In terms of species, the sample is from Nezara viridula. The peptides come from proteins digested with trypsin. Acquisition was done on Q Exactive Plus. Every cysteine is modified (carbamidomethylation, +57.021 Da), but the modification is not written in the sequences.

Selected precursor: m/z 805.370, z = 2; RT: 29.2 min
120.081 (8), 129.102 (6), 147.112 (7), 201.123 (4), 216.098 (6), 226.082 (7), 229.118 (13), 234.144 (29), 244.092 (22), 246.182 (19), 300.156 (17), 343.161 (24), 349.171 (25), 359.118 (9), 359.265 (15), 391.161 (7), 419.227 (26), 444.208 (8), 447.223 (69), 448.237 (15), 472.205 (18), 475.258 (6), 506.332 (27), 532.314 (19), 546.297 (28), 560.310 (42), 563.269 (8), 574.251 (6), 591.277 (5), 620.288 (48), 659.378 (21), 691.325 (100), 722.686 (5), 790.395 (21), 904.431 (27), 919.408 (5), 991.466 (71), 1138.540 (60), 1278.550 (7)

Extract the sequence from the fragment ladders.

The precursor at m/z 805.370, charge 2+, has a neutral mass of 1608.725 Da.

The y ions, taken from the C-terminus, build up from water plus a proton (19.018):
y1 147.112: +128.094 = K
y2 234.144: +87.032 = S
y3 349.171: +115.027 = D
y4 448.237: +99.066 = V
y5 563.269: +115.032 = D
y6 620.288: +57.019 = G
y7 691.325: +71.037 = A
y8 790.395: +99.070 = V
y9 904.431: +114.036 = N
y10 991.466: +87.035 = S
y11 1138.540: +147.074 = F
Remaining mass between the last y ion and MH+: 471.19 = an unresolved gap

b series, read from the N-terminus, beginning at a proton (1.007):
b2 229.118: +228.111 = tentatively D + L/I, or E + V, or M + P, order unknown
b3 343.161: +114.043 = N
b4 472.205: +129.044 = E
b ion 919.408: +447.203 = an unresolved gap

These singly charged ions give only part of the sequence: (228.111 Da)NEFSNVAGDVDSK.

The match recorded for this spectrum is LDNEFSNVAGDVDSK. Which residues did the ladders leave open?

LD weighs 228.111, for the gap of 228.111.
Calculated mass 1608.727 Da; observed 1608.725 Da.

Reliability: 99%
Peak labels: F immonium = 120.081, y1-H2O = 129.102, y1 = 147.112, a2 = 201.123, internal NE-CO = 216.098, internal NE-H2O = 226.082, b2 = 229.118, y2 = 234.144, internal NE = 244.092, b3 = 343.161, y3 = 349.171, internal DNE = 359.118, internal NEF = 391.161, y9-NH3^2 = 444.208, y4 = 448.237, b4 = 472.205, y5 = 563.269, y6 = 620.288, y7 = 691.325, y8 = 790.395, y9 = 904.431, b8 = 919.408, y10 = 991.466, y11 = 1138.540